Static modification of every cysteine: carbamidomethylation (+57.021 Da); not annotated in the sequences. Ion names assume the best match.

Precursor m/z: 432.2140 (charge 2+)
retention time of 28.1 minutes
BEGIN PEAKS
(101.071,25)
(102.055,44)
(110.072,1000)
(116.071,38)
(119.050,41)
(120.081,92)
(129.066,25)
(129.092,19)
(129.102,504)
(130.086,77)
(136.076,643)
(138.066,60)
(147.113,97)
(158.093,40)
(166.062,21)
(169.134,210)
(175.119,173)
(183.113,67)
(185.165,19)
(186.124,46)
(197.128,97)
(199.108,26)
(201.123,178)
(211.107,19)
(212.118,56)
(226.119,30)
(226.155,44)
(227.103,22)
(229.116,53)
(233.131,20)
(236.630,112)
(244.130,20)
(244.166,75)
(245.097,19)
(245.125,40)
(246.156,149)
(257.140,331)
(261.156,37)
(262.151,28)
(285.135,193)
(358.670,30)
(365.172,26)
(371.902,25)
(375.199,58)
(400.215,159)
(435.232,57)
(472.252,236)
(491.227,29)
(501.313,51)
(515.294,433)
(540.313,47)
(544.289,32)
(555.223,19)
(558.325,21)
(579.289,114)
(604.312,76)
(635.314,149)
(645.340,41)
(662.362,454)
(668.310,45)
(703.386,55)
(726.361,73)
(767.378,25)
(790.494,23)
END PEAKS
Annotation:
110.072,imm(H)
120.081,imm(F)
158.093,y1-NH3+
175.119,y1+
245.097,b4++
245.125,y2-NH3+
257.140,a2+
262.151,y2+
285.135,b2+
400.215,prec-CH4SO++
515.294,y5-CH4SO+
579.289,y5+
662.362,y6-CH4SO+
726.361,y6+
Proposed sequence: HFGM(ox)LSR
P(correct): 85%
Alternatives: EVYPEAR [5%]
Modified residues: oxidation on M4
Theoretical neutral mass: 862.4120 Da
Mass error: +1.7 ppm
Intensity explained: 45%
Backbone bonds with an ion: 5 of 6
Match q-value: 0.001
Protein match: Hsp90 co-chaperone Cdc37-like 1 (CDC37L1, Q7L3B6)
Protein positions: 168-174
Protein's organism: Homo sapiens
Neutral mass: 862.413 Da

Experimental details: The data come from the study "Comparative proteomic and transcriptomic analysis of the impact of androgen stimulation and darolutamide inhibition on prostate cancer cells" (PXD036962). In terms of species, the sample is from Homo sapiens. The sample: strain: VCaP; material: prostate cancer cell line. The protease here was trypsin. Recorded with HCD fragmentation (instrument: Q Exactive Plus).